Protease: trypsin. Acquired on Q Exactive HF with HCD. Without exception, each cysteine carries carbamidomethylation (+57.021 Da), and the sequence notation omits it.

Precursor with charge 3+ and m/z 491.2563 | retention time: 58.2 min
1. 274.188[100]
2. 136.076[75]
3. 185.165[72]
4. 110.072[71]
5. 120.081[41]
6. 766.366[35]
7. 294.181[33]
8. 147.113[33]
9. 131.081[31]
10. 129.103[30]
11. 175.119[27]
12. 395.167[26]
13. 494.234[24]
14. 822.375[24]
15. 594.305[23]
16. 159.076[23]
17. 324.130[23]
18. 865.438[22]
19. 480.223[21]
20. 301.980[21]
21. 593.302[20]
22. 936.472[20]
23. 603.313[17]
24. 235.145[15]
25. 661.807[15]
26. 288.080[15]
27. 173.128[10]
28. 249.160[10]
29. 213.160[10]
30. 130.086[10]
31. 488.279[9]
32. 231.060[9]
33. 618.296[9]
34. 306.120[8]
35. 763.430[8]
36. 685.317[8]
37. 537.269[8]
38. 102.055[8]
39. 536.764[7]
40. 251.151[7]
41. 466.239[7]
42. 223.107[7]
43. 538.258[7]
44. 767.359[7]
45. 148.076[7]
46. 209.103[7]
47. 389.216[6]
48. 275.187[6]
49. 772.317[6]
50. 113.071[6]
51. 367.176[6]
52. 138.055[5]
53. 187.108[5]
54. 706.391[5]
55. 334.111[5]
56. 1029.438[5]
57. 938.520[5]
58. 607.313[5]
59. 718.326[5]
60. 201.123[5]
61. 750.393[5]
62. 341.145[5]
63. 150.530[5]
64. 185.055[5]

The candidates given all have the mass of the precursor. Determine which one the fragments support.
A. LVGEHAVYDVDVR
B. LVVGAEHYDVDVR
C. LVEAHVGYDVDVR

A, LVGEHAVYDVDVR.

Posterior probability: 99%
Peak assignments: E immonium at 102.06, H immonium at 110.07, Y immonium at 136.08, y1 at 175.12, a2 at 185.17, HA internal at 209.10, b2 at 213.16, y2 at 274.19, GEH-H2O internal at 306.12, GEH internal at 324.13, y3 at 389.22, GEHA internal at 395.17, y4 at 488.28, y9++ at 537.27, y5 at 603.31, b6 at 607.31, b7 at 706.39, y6 at 766.37, y7 at 865.44, y8 at 936.47